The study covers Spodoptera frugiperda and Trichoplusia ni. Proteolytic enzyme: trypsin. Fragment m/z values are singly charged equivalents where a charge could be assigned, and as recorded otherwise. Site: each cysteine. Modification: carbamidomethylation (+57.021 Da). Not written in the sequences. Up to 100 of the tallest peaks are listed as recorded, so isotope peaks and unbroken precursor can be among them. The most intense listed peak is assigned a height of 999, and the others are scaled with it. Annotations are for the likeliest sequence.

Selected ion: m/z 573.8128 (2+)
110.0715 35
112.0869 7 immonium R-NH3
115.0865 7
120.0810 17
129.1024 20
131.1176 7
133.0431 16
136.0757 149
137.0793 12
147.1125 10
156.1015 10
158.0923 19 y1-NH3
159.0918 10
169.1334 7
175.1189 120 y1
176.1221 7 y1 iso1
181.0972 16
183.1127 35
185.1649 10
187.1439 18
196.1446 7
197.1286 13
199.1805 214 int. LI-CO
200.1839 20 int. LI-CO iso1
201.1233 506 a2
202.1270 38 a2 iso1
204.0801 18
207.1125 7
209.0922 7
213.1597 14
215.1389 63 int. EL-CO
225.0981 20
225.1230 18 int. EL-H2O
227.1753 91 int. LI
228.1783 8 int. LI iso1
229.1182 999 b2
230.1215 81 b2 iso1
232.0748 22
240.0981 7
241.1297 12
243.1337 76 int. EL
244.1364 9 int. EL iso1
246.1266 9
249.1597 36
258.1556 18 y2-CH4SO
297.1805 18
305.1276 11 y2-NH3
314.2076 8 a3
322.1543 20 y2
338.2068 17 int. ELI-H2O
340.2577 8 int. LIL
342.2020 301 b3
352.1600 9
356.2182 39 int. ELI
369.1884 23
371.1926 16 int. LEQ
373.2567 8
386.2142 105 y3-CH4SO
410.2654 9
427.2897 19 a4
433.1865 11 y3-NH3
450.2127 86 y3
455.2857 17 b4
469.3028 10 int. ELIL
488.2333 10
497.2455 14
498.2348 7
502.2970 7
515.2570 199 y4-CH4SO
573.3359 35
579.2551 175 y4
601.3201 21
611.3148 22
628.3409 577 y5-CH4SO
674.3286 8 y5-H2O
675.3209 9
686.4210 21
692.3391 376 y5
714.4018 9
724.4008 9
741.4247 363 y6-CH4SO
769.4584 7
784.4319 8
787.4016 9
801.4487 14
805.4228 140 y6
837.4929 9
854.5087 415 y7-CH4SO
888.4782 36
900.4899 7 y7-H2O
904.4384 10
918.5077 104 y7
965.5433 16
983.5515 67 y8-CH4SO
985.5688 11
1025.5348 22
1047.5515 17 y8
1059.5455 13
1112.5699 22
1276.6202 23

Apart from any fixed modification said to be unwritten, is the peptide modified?
Yes. Modification(s): oxidation on M8.

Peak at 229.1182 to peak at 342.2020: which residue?
A residue mass of 113.0841, that of leucine or isoleucine (L/I), matches the observed gap of 113.0838.

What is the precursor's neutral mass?
Applying (m/z − 1.00728) × 2 yields 1145.611 Da.

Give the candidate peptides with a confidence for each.
1. VELILEQM[Oxidation]R, 99%